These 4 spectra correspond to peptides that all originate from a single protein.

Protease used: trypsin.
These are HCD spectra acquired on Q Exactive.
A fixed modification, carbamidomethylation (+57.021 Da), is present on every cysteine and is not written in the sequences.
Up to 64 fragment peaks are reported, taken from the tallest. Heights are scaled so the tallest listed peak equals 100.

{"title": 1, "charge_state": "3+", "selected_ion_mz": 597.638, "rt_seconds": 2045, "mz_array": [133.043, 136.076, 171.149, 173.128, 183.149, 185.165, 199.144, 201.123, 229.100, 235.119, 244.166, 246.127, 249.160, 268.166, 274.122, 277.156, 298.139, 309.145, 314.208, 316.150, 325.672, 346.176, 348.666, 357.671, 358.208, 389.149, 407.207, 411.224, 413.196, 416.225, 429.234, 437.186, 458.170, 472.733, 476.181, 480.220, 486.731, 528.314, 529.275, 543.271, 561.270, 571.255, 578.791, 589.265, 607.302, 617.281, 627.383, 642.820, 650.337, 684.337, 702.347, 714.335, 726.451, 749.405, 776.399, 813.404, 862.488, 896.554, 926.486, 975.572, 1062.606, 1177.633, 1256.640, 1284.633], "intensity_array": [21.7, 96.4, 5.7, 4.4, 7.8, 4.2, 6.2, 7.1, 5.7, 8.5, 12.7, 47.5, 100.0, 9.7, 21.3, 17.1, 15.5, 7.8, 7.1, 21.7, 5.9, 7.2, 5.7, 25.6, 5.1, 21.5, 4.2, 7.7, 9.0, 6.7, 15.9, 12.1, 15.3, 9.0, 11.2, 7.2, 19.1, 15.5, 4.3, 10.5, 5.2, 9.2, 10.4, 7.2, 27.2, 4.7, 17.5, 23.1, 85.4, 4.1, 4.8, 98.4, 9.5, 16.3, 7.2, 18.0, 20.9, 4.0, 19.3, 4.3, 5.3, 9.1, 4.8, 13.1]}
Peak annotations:
| m/z | ion |
|---|---|
| 480.220 | y4 |
| 617.281 | y5 |
| 309.145 | y5++ |
| 714.335 | y6 |
| 357.671 | y6++ |
| 813.404 | y7 |
| 407.207 | y7++ |
| 926.486 | y8 |
| 277.156 | b2 |
| 437.186 | b3 |
| 416.225 | y4-CH4SO |
| 650.337 | y6-CH4SO |
| 325.672 | y6-CH4SO++ |
| 348.666 | y6-H2O++ |
| 749.405 | y7-CH4SO |
| 862.488 | y8-CH4SO |
| 975.572 | y9-CH4SO |
| 1062.606 | y10-CH4SO |
| 1177.633 | y11-CH4SO |
| 249.160 | a2 |
| 298.139 | internal-LDS-H2O |
| 314.208 | internal-SIL |
| 316.150 | internal-LDS |
| 389.149 | internal-CLD |
| 429.234 | internal-LDSI |
| 476.181 | internal-CLDS |
| 133.043 | immonium C(cam) |
| 136.076 | immonium Y |
Assignment: YICLDSILVPHTM[Oxidation]GR (99%)
Probable co-eluting peptide: IREHSSDFLAGAPLGIVVVANPK/4 at m/z 598.34, with y2 244.166, y3 358.208, y5 528.314, y6 627.383, y7 726.451, y9 896.554, b12 1284.633

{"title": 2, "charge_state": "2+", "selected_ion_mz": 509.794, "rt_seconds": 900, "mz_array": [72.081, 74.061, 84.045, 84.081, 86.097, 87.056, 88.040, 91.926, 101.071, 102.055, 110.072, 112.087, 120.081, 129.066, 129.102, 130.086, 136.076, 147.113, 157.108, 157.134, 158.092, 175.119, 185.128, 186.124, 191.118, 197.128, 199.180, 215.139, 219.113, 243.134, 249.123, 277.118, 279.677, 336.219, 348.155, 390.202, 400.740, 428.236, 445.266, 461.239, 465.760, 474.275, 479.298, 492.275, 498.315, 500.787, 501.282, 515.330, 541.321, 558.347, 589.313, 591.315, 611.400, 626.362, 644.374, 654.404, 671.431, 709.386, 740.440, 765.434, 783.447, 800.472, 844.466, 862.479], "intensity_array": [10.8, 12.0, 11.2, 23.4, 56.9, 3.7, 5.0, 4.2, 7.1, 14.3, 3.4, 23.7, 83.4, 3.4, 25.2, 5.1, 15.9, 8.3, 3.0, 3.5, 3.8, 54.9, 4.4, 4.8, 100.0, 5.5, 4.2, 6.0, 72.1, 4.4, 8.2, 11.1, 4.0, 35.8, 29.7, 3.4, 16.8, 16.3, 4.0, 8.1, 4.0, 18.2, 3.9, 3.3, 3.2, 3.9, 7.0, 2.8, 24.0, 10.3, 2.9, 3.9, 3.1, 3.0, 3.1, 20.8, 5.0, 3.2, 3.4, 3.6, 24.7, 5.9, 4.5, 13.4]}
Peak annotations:
| m/z | ion |
|---|---|
| 175.119 | y1 |
| 445.266 | y3 |
| 558.347 | y4 |
| 279.677 | y4++ |
| 671.431 | y5 |
| 336.219 | y5++ |
| 800.472 | y6 |
| 400.740 | y6++ |
| 474.275 | y7++ |
| 219.113 | b2 |
| 348.155 | b3 |
| 461.239 | b4 |
| 844.466 | b7 |
| 157.108 | y1-H2O |
| 158.092 | y1-NH3 |
| 428.236 | y3-NH3 |
| 541.321 | y4-NH3 |
| 654.404 | y5-NH3 |
| 783.447 | y6-NH3 |
| 465.760 | y7-NH3++ |
| 191.118 | a2 |
| 500.787 | precursor-H2O++ |
| 501.282 | precursor-NH3++ |
| 215.139 | internal-EI-CO |
| 243.134 | internal-EI |
| 249.123 | internal-FE-CO |
| 277.118 | internal-FE |
| 390.202 | internal-FEI |
| 84.045 | immonium E-H2O |
| 86.097 | immonium L/I |
| 87.056 | immonium N |
| 102.055 | immonium E |
| 112.087 | immonium R-NH3 |
| 120.081 | immonium F |
Assignment: AFEIINRR (99%)

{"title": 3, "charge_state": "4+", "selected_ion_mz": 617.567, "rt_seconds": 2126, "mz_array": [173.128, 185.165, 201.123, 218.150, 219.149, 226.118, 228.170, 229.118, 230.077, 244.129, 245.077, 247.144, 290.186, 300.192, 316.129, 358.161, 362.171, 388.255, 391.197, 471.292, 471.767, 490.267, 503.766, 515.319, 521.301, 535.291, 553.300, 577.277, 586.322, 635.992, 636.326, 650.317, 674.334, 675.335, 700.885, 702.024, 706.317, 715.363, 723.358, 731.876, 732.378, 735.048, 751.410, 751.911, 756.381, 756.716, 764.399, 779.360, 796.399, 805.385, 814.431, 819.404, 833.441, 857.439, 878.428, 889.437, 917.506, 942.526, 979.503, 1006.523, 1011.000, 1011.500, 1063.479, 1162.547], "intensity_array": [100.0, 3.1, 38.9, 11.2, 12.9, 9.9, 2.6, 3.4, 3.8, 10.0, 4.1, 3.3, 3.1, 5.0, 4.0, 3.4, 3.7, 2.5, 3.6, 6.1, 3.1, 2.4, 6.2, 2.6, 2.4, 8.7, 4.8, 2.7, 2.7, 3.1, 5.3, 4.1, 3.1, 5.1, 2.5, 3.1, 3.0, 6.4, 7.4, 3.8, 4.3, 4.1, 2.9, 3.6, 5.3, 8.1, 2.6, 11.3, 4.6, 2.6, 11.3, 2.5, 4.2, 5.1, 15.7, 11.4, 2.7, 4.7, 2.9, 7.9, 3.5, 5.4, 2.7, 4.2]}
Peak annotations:
| m/z | ion |
|---|---|
| 218.150 | y2 |
| 388.255 | y4 |
| 535.291 | y5 |
| 650.317 | y6 |
| 779.360 | y7 |
| 878.428 | y8 |
| 1006.523 | y9 |
| 503.766 | y9++ |
| 553.300 | y10++ |
| 675.335 | y12++ |
| 731.876 | y13++ |
| 796.399 | y14++ |
| 889.437 | y15++ |
| 635.992 | y16+++ |
| 1011.000 | y17++ |
| 674.334 | y17+++ |
| 723.358 | y18+++ |
| 756.381 | y19+++ |
| 201.123 | b2 |
| 300.192 | b3 |
| 471.292 | y5-CH4SO |
| 586.322 | y6-CH4SO |
| 715.363 | y7-CH4SO |
| 814.431 | y8-CH4SO |
| 942.526 | y9-CH4SO |
| 471.767 | y9-CH4SO++ |
| 521.301 | y10-CH4SO++ |
| 764.399 | y14-CH4SO++ |
| 857.439 | y15-CH4SO++ |
| 173.128 | a2 |
| 219.149 | internal-VF-CO |
| 228.170 | internal-VK |
| 229.118 | internal-LD |
| 244.129 | internal-DK |
| 245.077 | internal-DE |
| 247.144 | internal-VF |
| 316.129 | internal-WE |
| 358.161 | internal-ELD |
| 362.171 | internal-VFD |
| 391.197 | internal-FDK |
| 490.267 | internal-VFDK |
| 577.277 | internal-FDKW |
| 636.326 | y16+++ isotope |
| 732.378 | y13++ isotope |
| 756.716 | y19+++ isotope |
| 1011.500 | y17++ isotope |
Assignment: SLVFDKWELDEVKVEDM[Oxidation]GLAK (99%)

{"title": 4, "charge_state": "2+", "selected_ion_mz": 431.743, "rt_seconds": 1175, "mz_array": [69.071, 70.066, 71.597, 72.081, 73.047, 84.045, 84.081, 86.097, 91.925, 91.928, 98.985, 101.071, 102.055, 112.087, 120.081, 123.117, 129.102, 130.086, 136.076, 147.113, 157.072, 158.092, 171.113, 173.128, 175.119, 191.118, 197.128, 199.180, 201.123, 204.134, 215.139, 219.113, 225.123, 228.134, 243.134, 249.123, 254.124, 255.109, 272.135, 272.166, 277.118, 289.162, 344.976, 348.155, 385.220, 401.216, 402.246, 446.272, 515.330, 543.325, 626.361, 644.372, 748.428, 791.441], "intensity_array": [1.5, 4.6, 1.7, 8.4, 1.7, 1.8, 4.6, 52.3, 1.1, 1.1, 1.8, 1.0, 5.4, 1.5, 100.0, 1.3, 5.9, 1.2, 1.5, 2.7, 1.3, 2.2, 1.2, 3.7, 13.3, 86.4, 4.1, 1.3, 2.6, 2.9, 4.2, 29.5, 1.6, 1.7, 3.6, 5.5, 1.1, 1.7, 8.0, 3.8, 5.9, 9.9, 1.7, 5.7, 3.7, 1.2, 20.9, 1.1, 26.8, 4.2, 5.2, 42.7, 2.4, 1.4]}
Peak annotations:
| m/z | ion |
|---|---|
| 175.119 | y1 |
| 289.162 | y2 |
| 402.246 | y3 |
| 515.330 | y4 |
| 644.372 | y5 |
| 791.441 | y6 |
| 219.113 | b2 |
| 348.155 | b3 |
| 158.092 | y1-NH3 |
| 272.135 | y2-NH3 |
| 385.220 | y3-NH3 |
| 626.361 | y5-H2O |
| 191.118 | a2 |
| 215.139 | internal-EI-CO |
| 225.123 | internal-EI-H2O |
| 228.134 | internal-IN |
| 243.134 | internal-EI |
| 249.123 | internal-FE-CO |
| 277.118 | internal-FE |
| 84.045 | immonium E-H2O |
| 86.097 | immonium L/I |
| 102.055 | immonium E |
| 112.087 | immonium R-NH3 |
| 120.081 | immonium F |
Assignment: AFEIINR (99%)

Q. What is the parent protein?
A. Small ribosomal subunit protein uS7 (rps7, O27130, Methanothermobacter thermautotrophicus).

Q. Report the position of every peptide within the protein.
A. SLVFDKWELDEVKVEDMGLAK (2-22), YICLDSILVPHTMGR (23-37), AFEIINR (78-84), AFEIINRR (78-85).

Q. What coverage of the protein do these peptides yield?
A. 44 of the 186 residues, or 24%.